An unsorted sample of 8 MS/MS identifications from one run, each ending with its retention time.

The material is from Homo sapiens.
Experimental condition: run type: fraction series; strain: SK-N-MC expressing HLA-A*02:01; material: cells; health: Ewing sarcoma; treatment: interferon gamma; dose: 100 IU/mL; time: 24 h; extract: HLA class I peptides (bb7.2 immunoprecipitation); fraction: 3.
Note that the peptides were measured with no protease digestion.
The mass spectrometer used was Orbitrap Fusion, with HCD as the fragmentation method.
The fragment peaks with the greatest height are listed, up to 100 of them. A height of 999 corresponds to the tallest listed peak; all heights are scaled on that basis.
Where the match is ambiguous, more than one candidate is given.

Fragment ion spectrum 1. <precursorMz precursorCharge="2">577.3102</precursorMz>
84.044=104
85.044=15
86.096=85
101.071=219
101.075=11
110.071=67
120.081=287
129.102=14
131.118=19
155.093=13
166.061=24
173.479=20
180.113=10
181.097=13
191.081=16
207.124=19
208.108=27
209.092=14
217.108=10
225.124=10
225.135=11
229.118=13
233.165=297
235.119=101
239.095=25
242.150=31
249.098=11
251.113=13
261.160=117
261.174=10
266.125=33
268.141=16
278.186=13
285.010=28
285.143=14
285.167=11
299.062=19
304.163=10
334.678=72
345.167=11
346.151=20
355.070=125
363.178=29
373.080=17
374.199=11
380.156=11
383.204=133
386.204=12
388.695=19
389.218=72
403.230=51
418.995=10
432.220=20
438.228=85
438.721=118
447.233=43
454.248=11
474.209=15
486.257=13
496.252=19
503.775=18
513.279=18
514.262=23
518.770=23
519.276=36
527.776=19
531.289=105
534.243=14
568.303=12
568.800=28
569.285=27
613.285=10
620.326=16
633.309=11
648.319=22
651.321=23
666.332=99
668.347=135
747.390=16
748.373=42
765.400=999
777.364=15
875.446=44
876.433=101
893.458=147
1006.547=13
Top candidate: FLQPHQREV - 0.99
Labelled peaks: {"84.04": "immonium E-18", "86.10": "immonium L/I", "101.07": "immonium Q", "110.07": "immonium H", "120.08": "immonium F", "207.12": "internal PH-28", "229.12": "y2-18", "233.17": "a2", "235.12": "internal PH", "242.15": "internal LQ", "261.16": "b2", "266.13": "internal HQ", "285.17": "internal QR", "334.68": "y5^2", "363.18": "internal QPH", "374.20": "y6-18^2", "383.20": "y6^2", "386.20": "y3-17", "389.22": "b3", "403.23": "y3", "438.23": "y7-18^2", "438.72": "y7-17^2", "447.23": "y7^2", "454.25": "b7^2", "503.78": "y8^2", "513.28": "y4-18", "514.26": "y4-17", "518.77": "b8^2", "519.28": "internal PHQR", "531.29": "y4", "568.30": "prec-18^2", "568.80": "prec-17^2", "648.32": "internal PHQRE", "651.32": "y5-17", "668.35": "y5", "747.39": "y6-18", "748.37": "y6-17", "765.40": "y6", "875.45": "y7-18", "876.43": "y7-17", "893.46": "y7", "1006.55": "y8"}
Recorded at 31.3 min

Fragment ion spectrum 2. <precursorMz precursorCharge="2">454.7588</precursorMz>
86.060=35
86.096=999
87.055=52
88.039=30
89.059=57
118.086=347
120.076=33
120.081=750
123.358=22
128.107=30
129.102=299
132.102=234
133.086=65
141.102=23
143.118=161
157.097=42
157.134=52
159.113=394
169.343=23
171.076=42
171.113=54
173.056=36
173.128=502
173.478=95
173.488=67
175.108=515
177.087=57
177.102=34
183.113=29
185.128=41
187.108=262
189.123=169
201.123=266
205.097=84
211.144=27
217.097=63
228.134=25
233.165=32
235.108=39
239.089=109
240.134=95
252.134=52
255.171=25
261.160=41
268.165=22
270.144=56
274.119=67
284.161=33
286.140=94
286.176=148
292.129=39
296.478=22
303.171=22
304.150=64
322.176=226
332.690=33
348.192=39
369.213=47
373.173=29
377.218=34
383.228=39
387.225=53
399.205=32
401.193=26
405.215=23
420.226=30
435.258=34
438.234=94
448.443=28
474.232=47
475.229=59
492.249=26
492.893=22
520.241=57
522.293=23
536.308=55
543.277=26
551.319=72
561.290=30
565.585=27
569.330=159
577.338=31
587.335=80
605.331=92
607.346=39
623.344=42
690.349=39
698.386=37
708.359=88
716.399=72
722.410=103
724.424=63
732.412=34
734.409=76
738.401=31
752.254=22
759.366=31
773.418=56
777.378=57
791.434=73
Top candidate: SVVTSIFGV - 0.99
Labelled peaks: {"86.10": "immonium L/I", "118.09": "y1", "120.08": "immonium F", "157.10": "y2-18", "159.11": "a2", "173.13": "internal VT-28", "175.11": "y2", "177.10": "internal FG-28", "183.11": "internal VT-18", "187.11": "b2", "201.12": "internal VT", "205.10": "internal FG", "233.17": "internal IF-28", "261.16": "internal IF", "268.17": "b3-18", "286.18": "b3", "322.18": "y3", "348.19": "internal SIF", "369.21": "b4-18", "387.23": "b4", "405.22": "internal SIFG", "435.26": "y4", "522.29": "y5", "569.33": "b6-18", "587.34": "b6", "605.33": "y6-18", "623.34": "y6", "716.40": "b7-18", "722.41": "y7", "734.41": "b7", "773.42": "b8-18", "791.43": "b8"}
Recorded at 100.2 min

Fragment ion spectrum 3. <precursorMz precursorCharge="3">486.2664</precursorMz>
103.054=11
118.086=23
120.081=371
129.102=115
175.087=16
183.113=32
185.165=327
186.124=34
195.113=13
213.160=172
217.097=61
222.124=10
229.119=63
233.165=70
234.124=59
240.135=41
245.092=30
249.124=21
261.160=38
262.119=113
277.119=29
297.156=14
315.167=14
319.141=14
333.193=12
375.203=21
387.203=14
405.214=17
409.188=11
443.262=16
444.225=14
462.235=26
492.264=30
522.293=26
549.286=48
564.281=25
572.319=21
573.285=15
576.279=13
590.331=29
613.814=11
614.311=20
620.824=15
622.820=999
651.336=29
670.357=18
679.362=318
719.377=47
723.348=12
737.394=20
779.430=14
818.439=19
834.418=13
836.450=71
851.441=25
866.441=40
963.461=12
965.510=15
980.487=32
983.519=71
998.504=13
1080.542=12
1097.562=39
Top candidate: VLFNFGKEKFEV - 0.99
Labelled peaks: {"118.09": "y1", "120.08": "immonium F", "185.17": "a2", "186.12": "internal GK", "213.16": "b2", "229.12": "y2-18", "233.17": "internal LF-28", "234.12": "internal FN-28", "249.12": "internal FE-28", "261.16": "internal LF", "262.12": "internal FN", "277.12": "internal FE", "297.16": "internal GKE-18", "315.17": "internal GKE", "319.14": "internal NFG", "333.19": "internal FGK", "375.20": "internal LFN", "387.20": "internal EKF-18", "405.21": "internal EKF", "409.19": "internal FNF", "443.26": "internal GKEK", "462.24": "internal FGKE", "492.26": "y8^2", "522.29": "y4", "549.29": "y9^2", "613.81": "y10-18^2", "614.31": "y10-17^2", "622.82": "y10^2", "651.34": "y5", "670.36": "b11^2", "679.36": "y11^2", "779.43": "y6", "818.44": "y7-18", "836.45": "y7", "965.51": "y8-18", "983.52": "y8", "1080.54": "y9-17", "1097.56": "y9"}
Recorded at 76.9 min

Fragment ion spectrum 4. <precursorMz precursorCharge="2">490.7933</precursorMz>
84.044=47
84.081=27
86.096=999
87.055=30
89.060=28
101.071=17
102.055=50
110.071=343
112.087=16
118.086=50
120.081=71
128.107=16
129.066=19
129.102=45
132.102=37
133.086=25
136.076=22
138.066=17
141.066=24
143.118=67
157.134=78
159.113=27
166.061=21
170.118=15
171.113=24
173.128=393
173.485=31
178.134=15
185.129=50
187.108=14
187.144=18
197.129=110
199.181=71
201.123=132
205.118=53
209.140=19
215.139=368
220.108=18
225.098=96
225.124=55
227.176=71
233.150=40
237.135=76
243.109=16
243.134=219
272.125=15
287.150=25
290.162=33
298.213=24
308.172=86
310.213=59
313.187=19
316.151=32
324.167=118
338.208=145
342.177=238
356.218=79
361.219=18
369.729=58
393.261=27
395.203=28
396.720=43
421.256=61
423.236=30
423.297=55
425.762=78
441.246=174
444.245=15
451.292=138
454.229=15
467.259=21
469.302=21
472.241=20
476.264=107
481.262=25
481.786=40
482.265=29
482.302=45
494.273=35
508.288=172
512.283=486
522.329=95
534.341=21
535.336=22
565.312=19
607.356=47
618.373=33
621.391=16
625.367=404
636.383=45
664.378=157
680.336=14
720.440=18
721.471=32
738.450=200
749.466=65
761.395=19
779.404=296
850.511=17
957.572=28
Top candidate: ELILAVHSV - 0.99
Labelled peaks: {"84.04": "immonium E-18", "86.10": "immonium L/I", "102.06": "a1", "110.07": "immonium H", "118.09": "y1", "143.12": "internal AV-28", "157.13": "internal LA-28", "171.11": "internal AV", "185.13": "internal LA", "187.11": "y2-18", "199.18": "internal LI-28", "205.12": "y2", "209.14": "internal VH-28", "215.14": "a2", "225.10": "internal HS", "225.12": "b2-18", "227.18": "internal LI", "237.14": "internal VH", "243.13": "b2", "298.21": "internal ILA", "308.17": "internal AVH", "313.19": "y6^2", "324.17": "y3-18", "338.21": "b3-18", "342.18": "y3", "356.22": "b3", "369.73": "y7^2", "395.20": "internal AVHS", "421.26": "internal LAVH", "423.24": "y4-18", "441.25": "y4", "451.29": "b4-18", "469.30": "b4", "481.79": "prec-18^2", "494.27": "y5-18", "512.28": "y5", "522.33": "b5-18", "607.36": "y6-18", "621.39": "b6-18", "625.37": "y6", "720.44": "y7-18", "738.45": "y7"}
Recorded at 66.7 min

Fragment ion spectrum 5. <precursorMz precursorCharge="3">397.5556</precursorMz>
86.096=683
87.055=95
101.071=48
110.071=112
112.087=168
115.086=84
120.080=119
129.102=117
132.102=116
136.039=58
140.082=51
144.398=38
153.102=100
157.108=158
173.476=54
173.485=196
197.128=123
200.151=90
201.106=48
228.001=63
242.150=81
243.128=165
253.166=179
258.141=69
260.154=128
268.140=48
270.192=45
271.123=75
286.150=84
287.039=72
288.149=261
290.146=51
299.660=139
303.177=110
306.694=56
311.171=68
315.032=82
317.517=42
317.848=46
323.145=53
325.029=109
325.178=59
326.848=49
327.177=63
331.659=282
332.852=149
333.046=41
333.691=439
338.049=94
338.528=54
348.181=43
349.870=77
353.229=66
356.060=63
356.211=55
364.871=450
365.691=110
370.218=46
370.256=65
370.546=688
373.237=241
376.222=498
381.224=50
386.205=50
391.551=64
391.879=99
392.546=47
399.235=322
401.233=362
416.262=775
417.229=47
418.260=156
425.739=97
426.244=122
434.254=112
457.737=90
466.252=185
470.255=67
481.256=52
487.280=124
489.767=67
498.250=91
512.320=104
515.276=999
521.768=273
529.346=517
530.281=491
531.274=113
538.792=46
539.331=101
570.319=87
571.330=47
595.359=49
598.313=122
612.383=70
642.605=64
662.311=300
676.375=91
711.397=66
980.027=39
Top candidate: RMLNM[+15.9949]IRQI - 0.99
Labelled peaks: {"86.10": "immonium L/I", "87.06": "immonium N", "101.07": "immonium Q", "112.09": "immonium R-17", "132.10": "y1", "242.15": "y2-18", "258.14": "b4^2", "260.15": "a2", "270.19": "internal IR", "271.12": "b2-17", "288.15": "b2", "323.15": "b5-17^2", "331.66": "b5^2", "373.24": "a3", "376.22": "prec-64^3", "391.55": "prec-18^3", "391.88": "prec-17^3", "399.24": "y3-17", "401.23": "b3", "416.26": "y3", "417.23": "internal M[+15.9949]IR", "457.74": "b7-17^2", "466.25": "b7^2", "487.28": "a4", "498.25": "b4-17", "512.32": "y4-17", "515.28": "b4", "521.77": "b8-17^2", "529.35": "y4", "530.28": "b8^2", "531.27": "internal NM[+15.9949]IR", "598.31": "b5-64", "612.38": "y5-64", "662.31": "b5", "676.38": "y5", "711.40": "b6-64"}
Recorded at 47.9 min

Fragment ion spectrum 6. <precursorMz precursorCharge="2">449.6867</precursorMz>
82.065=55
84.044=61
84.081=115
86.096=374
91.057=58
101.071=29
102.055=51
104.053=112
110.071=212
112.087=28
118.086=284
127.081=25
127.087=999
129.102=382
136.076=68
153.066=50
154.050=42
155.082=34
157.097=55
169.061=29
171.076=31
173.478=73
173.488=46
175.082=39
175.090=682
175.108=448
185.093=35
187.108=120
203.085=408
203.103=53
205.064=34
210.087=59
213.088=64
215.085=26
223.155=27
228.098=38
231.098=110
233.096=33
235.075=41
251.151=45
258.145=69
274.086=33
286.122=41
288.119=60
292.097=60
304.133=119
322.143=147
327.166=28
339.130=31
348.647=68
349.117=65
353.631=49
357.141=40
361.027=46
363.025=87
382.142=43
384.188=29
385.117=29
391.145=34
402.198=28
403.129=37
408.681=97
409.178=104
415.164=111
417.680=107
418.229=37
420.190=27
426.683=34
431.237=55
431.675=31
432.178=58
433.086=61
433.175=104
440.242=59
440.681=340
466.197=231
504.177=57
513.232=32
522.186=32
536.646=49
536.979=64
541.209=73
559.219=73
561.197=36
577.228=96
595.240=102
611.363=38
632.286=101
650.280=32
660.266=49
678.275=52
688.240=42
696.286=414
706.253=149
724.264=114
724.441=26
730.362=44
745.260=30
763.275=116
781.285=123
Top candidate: AMTEGSM[+15.9949]GV - 0.99
Labelled peaks: {"84.04": "immonium E-18", "102.06": "immonium E", "104.05": "immonium M", "118.09": "y1", "157.10": "y2-18", "175.09": "a2", "175.11": "y2", "203.09": "b2", "203.10": "internal TE-28", "205.06": "internal M[+15.9949]G", "213.09": "internal TE-18", "215.09": "internal MT-18", "231.10": "internal TE", "233.10": "internal MT", "235.08": "internal SM[+15.9949]", "258.15": "y3-64", "274.09": "internal GSM[+15.9949]-18", "286.12": "b3-18", "288.12": "internal TEG", "292.10": "internal GSM[+15.9949]", "304.13": "b3", "322.14": "y3", "349.12": "internal GSM[+15.9949]G", "402.20": "y5-64", "409.18": "y4", "415.16": "b4-18", "433.18": "b4", "440.68": "prec-18^2", "466.20": "y5", "559.22": "b6-18", "577.23": "b6", "595.24": "y6", "632.29": "y7-64", "660.27": "b7-64", "678.28": "y7-18", "696.29": "y7", "706.25": "b7-18", "724.26": "b7", "763.28": "b8-18", "781.29": "b8"}
Recorded at 32.2 min

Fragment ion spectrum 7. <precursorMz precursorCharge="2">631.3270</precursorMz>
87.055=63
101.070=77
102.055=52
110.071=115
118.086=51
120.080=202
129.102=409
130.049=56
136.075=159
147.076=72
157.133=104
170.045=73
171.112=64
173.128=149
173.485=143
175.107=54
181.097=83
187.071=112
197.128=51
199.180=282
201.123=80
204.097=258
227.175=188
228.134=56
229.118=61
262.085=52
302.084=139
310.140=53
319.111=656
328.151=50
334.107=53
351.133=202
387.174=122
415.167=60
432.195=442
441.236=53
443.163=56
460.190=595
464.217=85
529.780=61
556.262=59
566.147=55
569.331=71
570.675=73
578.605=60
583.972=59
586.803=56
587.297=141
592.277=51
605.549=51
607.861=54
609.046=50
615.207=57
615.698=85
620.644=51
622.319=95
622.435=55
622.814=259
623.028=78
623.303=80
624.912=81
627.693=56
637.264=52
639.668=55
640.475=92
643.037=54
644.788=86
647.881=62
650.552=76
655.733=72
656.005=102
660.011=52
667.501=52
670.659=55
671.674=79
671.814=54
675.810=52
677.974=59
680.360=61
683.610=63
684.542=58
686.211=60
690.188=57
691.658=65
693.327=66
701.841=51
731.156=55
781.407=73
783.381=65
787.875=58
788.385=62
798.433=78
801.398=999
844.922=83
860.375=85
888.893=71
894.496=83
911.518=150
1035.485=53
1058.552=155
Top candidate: LLLDNTQIM[+15.9949]NA - 0.99
Labelled peaks: {"87.06": "immonium N", "101.07": "immonium Q", "187.07": "y2-17", "199.18": "a2", "204.10": "y2", "227.18": "b2", "334.11": "y3-17", "351.13": "y3", "464.22": "y4", "569.33": "b5", "592.28": "y5", "622.32": "prec-18^2", "622.81": "prec-17^2", "693.33": "y6", "781.41": "b7-17", "798.43": "b7", "894.50": "b8-17", "911.52": "b8", "1035.49": "y9", "1058.55": "b9"}
Recorded at 72.4 min

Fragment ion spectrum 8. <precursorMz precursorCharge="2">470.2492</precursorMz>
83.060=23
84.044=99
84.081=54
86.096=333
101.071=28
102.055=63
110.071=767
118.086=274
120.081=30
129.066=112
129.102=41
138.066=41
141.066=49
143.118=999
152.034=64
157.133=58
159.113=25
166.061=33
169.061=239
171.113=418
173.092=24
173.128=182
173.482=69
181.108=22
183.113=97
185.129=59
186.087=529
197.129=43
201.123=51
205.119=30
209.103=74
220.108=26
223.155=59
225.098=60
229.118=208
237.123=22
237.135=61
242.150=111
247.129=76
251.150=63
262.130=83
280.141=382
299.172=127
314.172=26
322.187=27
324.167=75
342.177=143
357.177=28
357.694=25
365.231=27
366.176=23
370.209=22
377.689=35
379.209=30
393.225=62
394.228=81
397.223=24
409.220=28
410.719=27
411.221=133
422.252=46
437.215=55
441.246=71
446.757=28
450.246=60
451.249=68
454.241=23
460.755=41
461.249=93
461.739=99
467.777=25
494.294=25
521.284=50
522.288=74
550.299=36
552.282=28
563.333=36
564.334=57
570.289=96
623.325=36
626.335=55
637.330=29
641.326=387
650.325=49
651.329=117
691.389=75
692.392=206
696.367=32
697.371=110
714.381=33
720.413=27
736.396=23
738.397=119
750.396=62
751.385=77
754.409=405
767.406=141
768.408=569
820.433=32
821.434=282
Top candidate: GQLAEVHSV - 0.99
Labelled peaks: {"84.04": "immonium E-18", "86.10": "immonium L/I", "101.07": "immonium Q", "102.06": "immonium E", "110.07": "immonium H", "118.09": "y1", "169.06": "b2-17", "186.09": "b2", "205.12": "y2", "299.17": "b3", "314.17": "internal LAE", "324.17": "y3-18", "342.18": "y3", "366.18": "internal EVH", "370.21": "b4", "437.22": "internal AEVH", "441.25": "y4", "461.74": "prec-17^2", "552.28": "y5-18", "570.29": "y5", "641.33": "y6", "736.40": "y7-18", "754.41": "y7"}
Likely interfering peptide: AVAAHIQEV [z=2] - b2 171.11, b3 242.15, y2 247.13, b5 450.25, b6 563.33, b7 691.39, y6 696.37, y7 767.41, b8 820.43
Recorded at 36.1 min